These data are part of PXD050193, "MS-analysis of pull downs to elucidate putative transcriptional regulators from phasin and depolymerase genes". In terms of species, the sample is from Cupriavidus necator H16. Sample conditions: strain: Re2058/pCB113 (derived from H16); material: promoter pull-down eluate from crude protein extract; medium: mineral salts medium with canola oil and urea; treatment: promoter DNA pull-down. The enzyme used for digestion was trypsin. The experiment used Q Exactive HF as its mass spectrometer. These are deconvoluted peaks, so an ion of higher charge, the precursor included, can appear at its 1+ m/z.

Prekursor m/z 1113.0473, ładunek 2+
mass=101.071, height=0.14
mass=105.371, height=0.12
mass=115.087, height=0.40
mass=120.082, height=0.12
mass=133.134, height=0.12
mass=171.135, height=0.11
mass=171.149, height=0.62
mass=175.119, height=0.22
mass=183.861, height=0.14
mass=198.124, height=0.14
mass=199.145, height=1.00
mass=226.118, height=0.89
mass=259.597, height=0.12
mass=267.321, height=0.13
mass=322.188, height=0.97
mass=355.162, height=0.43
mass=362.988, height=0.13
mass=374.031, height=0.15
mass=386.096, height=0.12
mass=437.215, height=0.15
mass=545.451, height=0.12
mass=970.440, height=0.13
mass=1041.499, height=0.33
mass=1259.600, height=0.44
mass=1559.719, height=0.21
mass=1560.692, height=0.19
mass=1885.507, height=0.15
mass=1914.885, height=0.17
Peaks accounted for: 175.119 y1 | 322.188 y2 | 437.215 y3 | 1041.499 y8 | 1259.600 y10 | 1559.719 y13 | 199.145 b2 | 171.149 a2 | 198.124 int(PQ-CO) | 226.118 int(PQ) | 355.162 int(PQE) | 101.071 immonium Q | 120.082 immonium F
Proposed sequence: VVIPQEGQDFAAYEQLDFR (90%)
Mods: none
Chemical formula: C101H149N25O32
Explained intensity: 71%
Backbone bonds with an ion: 7 of 18
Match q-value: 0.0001
Protein match: 7-carboxy-7-deazaguanine synthase (queE, Q0KAE5)
Taxon: Cupriavidus necator
Neutral mass: 2224.080 Da
Residues the ladder does not order: I3-E6, G7-D9, F10-A11, A12-L16